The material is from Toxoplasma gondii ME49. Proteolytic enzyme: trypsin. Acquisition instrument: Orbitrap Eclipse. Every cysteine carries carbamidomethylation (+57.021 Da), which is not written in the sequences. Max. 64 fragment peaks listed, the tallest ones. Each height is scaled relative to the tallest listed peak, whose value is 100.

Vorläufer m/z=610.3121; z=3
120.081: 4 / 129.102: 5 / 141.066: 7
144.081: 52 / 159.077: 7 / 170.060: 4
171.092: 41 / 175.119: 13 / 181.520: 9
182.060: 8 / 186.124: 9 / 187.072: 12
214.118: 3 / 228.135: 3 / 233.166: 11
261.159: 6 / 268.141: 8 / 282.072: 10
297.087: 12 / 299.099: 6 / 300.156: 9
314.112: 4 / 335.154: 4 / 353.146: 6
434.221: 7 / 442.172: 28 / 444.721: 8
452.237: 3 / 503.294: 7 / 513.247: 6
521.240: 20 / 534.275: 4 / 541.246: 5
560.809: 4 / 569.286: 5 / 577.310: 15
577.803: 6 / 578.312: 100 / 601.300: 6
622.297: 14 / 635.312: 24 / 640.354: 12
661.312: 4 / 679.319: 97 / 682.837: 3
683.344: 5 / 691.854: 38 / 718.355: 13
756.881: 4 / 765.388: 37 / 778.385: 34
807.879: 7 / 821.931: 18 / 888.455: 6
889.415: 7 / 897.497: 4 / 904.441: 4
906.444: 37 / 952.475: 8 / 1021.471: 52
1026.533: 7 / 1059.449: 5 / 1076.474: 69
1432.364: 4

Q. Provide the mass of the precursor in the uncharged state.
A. It comes to 1827.914 Da, via (m/z − 1.00728) × 3.

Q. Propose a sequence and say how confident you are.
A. GELFLNEEEKHSIQR (99%)

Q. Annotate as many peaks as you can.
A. 175.119 (y1) | 503.294 (y4) | 640.354 (y5) | 897.497 (y7) | 1026.533 (y8) | 635.312 (y10++) | 691.854 (y11++) | 765.388 (y12++) | 821.931 (y13++) | 187.072 (b2) | 300.156 (b3) | 569.286 (y9-H2O++) | 683.344 (y11-NH3++) | 756.881 (y12-NH3++) | 159.077 (a2) | 120.081 (immonium F)